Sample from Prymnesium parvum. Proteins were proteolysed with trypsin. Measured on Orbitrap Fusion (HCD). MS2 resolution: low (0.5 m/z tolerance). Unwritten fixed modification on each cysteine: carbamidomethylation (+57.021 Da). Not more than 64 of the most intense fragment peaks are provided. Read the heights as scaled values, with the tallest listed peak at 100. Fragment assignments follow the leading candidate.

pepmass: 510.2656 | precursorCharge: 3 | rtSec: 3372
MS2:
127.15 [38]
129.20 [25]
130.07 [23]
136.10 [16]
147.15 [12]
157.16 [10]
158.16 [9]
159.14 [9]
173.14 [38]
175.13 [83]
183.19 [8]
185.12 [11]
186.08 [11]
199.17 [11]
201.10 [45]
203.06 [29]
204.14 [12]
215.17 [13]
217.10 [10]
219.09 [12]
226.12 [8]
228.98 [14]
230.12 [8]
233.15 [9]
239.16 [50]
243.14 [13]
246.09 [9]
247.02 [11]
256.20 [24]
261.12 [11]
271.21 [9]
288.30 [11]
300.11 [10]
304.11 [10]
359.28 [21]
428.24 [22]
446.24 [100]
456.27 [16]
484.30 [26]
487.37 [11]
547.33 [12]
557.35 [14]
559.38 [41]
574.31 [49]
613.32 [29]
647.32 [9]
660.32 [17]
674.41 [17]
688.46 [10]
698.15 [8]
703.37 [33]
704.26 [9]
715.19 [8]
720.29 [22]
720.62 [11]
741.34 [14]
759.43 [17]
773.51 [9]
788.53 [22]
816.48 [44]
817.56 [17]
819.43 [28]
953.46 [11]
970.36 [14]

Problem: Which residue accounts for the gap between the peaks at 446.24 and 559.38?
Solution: With a residue mass of 113.08, leucine or isoleucine (L/I) matches the gap of 113.14.

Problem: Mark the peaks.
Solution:
175.13  y1
288.30  y2
359.28  y3
446.24  y4
559.38  y5
674.41  y6
788.53  y7
256.20  b2
484.30  b4
613.32  b5
741.34  b6
157.16  y1-18
271.21  y2-17
239.16  b2-17
456.27  a4
428.24  b7^2+ or y4-18

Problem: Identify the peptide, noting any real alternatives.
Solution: VRPMEQNDLSALR, probability 99%